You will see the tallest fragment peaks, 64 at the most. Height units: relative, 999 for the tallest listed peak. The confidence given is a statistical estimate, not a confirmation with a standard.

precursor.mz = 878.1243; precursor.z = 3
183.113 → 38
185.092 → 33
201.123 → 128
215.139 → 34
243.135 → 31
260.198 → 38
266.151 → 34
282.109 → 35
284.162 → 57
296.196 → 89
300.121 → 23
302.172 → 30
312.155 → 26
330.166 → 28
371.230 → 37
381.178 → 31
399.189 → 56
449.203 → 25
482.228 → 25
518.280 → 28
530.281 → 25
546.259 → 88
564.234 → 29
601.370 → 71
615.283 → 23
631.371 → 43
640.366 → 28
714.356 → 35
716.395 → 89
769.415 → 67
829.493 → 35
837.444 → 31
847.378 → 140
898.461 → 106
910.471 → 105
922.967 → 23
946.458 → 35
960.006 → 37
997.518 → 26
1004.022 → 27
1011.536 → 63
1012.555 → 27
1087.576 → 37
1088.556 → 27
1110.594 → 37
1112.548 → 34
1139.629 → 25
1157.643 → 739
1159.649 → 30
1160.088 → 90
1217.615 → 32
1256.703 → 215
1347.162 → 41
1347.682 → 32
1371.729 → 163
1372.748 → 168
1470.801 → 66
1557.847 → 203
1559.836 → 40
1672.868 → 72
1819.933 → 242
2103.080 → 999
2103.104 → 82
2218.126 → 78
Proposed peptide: ISITDPSVFDSVDVPSKDVLEELK 99%
Mods: none | Formula: C117H190N26O42 | Calculated monoisotopic mass: 2631.3531 Da | Precursor mass error: -0.8 ppm | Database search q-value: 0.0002 | From protein: Eukaryotic translation initiation factor 2 subunit alpha (SUI2, Q5AAU7) | Protein positions: 147-170 | Organism: Candida albicans | Observed mass: 2631.351 Da
Labelled peaks: y2+ (260.20), y4+ (518.28), y5+ (631.37), y10+ (1157.64), y11+ (1256.70), y12+ (1371.73), y13+ (1470.80), y14+ (1557.85), y15+ (1672.87), y16+ (1819.93), y16++ (910.47), y17++ (960.01), y19+ (2103.08), y20+ (2218.13), y21++ (1160.09), b2+ (201.12), b5+ (530.28), b7+ (714.36), y3-H2O+ (371.23), y10-H2O+ (1139.63), b2-H2O+ (183.11), b3-H2O+ (296.20), internal PS (185.09), internal IT (215.14), internal LE (243.14), internal PSV-H2O (266.15), internal DPS-H2O (282.11), internal PSV (284.16), internal DPS (300.12), internal SIT (302.17), internal DVP (312.16), internal ITD (330.17), internal DPSV (399.19), internal SVFD (449.20), internal PSVFD (546.26), internal PSKDVL (640.37)

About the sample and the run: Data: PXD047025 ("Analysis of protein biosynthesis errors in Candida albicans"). The biological material was derived from Candida albicans. Recorded for this sample: strain: T0; genotype: wild type; material: cells; medium: YPD; time: exponential phase (OD 1.0-1.5). Digestion of the proteins employed trypsin. Spectrometer: Q Exactive.